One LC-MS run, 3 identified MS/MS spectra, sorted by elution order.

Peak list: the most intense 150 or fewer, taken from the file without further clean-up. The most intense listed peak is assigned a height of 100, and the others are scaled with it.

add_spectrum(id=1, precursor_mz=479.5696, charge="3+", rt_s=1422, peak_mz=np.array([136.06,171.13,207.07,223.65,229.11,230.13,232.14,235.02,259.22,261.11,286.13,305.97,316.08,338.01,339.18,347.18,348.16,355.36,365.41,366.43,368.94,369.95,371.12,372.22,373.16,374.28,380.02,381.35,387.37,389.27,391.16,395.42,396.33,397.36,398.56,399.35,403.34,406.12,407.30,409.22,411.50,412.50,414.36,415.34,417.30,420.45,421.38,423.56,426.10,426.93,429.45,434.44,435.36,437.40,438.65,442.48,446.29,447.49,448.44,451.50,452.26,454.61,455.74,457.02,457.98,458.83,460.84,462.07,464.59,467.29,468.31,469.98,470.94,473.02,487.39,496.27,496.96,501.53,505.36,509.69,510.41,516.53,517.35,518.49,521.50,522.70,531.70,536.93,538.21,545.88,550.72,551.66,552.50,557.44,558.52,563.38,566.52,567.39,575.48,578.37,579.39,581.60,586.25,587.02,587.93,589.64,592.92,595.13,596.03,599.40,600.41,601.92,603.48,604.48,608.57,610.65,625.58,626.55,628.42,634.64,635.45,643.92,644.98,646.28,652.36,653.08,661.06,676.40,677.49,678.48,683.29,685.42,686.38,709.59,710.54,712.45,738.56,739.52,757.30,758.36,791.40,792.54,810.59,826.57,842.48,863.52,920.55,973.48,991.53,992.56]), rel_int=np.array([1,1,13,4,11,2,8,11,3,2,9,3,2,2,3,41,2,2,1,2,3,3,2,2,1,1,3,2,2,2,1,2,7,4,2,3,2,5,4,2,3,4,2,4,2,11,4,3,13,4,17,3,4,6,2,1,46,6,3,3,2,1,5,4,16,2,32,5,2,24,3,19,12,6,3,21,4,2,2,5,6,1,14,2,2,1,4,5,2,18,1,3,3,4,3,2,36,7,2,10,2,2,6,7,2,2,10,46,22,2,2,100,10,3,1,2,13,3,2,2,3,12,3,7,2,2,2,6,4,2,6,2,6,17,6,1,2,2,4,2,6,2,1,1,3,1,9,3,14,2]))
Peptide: AYAKELDEAVDGR
ID confidence: very strong
Mods: none; Theoretical neutral mass: 1435.6943 Da
Matched peaks: 232.14 (y2), 347.18 (y3), 446.29 (y4), 517.35 (y5), 646.28 (y6), 566.52 (y10²⁺), 601.92 (y11²⁺), 235.02 (b2), 563.38 (b5), 676.40 (b6), 791.40 (b7), 920.55 (b8), 460.84 (b8²⁺), 991.53 (b9), 496.27 (b9²⁺), 545.88 (b10²⁺), 603.48 (b11²⁺), 592.92 (y11-H2O²⁺), 207.07 (a2), 447.49 (y4 13C), 518.49 (y5 13C), 792.54 (b7 13C), 992.56 (b9 13C)

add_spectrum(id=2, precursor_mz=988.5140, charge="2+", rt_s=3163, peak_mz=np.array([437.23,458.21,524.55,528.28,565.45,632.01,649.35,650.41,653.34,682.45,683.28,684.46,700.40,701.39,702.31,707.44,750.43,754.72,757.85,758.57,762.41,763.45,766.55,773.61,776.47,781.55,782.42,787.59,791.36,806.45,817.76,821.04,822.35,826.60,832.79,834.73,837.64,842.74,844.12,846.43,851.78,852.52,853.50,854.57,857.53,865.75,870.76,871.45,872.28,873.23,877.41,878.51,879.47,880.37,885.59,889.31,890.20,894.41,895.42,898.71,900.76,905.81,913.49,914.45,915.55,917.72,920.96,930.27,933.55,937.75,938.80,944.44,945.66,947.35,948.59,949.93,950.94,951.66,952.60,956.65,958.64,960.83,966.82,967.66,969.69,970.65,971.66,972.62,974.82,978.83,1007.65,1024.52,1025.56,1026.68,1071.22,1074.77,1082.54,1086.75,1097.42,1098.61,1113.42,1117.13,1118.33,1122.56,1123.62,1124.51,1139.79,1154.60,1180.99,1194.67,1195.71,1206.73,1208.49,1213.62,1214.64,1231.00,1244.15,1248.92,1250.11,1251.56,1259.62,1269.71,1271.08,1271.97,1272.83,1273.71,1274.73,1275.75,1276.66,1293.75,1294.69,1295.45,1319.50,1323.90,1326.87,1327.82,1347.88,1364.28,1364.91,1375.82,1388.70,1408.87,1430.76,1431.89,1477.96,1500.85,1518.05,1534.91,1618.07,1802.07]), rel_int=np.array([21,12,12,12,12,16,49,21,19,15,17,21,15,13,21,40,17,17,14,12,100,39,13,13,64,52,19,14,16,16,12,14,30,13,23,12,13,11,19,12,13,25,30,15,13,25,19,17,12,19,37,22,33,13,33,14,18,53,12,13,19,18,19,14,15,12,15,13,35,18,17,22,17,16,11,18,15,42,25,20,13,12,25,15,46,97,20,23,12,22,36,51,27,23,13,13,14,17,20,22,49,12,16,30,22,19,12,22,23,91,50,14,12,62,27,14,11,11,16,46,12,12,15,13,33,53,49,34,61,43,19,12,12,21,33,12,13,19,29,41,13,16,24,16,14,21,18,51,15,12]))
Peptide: EKAIGLLEDLGAIEYADR
ID confidence: strong
Mods: none; Theoretical neutral mass: 1975.0262 Da
Matched peaks: 653.34 (y5), 766.55 (y6), 894.41 (y8), 1007.65 (y9), 1122.56 (y10), 1251.56 (y11), 1364.91 (y12), 1477.96 (y13), 1534.91 (y14), 854.57 (b8), 969.69 (b9), 1139.79 (b11), 1323.90 (b13), 1802.07 (b17), 951.66 (b9-H2O), 826.60 (a8), 837.64 (b8-NH3 or y7), 895.42 (y8 13C), 1123.62 (y10 13C)

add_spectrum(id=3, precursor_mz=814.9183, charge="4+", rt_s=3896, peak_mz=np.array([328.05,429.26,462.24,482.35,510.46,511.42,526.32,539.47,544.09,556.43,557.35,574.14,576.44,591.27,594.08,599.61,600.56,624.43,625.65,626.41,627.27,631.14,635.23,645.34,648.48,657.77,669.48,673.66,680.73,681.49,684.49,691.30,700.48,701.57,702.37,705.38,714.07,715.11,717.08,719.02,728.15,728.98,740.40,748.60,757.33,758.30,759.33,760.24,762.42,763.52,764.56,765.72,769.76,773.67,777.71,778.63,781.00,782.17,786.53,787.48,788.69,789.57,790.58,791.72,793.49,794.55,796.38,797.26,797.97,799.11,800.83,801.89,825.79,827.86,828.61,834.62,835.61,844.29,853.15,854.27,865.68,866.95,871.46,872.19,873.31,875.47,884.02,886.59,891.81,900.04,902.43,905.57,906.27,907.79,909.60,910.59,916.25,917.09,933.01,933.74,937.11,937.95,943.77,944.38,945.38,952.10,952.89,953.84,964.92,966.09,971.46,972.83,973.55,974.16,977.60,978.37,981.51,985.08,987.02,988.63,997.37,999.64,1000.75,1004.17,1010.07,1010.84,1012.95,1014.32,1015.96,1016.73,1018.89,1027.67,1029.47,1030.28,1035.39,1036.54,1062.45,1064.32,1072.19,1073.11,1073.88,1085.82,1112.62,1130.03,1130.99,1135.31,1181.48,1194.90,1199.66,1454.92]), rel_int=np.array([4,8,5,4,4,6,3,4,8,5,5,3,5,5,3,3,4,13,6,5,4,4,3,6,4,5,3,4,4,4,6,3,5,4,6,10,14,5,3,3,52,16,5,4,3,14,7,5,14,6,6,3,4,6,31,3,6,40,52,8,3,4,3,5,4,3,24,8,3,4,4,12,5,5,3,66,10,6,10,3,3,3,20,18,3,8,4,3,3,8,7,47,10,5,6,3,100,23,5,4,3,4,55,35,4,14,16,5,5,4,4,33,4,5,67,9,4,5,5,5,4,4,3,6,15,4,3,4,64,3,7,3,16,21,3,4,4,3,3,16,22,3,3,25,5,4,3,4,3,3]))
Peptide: DPDTDTLLKLSNLYNVSTDYLLGKDEVSK
ID confidence: very strong
Mods: none; Theoretical neutral mass: 3255.6398 Da
Matched peaks: 462.24 (y4), 705.38 (y6), 762.42 (y7), 875.47 (y8), 988.63 (y9), 728.15 (y13²⁺), 777.71 (y14²⁺), 834.62 (y15²⁺), 916.25 (y16²⁺), 972.83 (y17²⁺), 1029.47 (y18²⁺), 1073.11 (y19²⁺), 1130.03 (y20²⁺), 796.38 (y21³⁺), 905.57 (y24³⁺), 943.77 (y25³⁺), 977.60 (y26³⁺), 1015.96 (y27³⁺), 328.05 (b3), 645.34 (b6), 758.30 (b7), 871.46 (b8), 999.64 (b9), 1112.62 (b10), 1199.66 (b11), 714.07 (b13²⁺), 786.53 (b14-H2O²⁺), 759.33 (b7 13C), 763.52 (y7 13C)

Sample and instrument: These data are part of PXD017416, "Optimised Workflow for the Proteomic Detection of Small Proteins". The sample was prepared from Bacillus subtilis subsp. subtilis str. 168. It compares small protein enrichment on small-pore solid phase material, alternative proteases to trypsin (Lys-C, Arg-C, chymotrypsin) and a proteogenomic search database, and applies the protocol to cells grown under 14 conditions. The sample: strain: 168 trp+; material: cells (intracellular proteins); extract: Arg-C digest; method: LTQ Orbitrap Elite, CID. The proteins underwent trypsin digestion. MS2 fragmentation method: CID. Expect fragment mass errors of up to 0.5 m/z.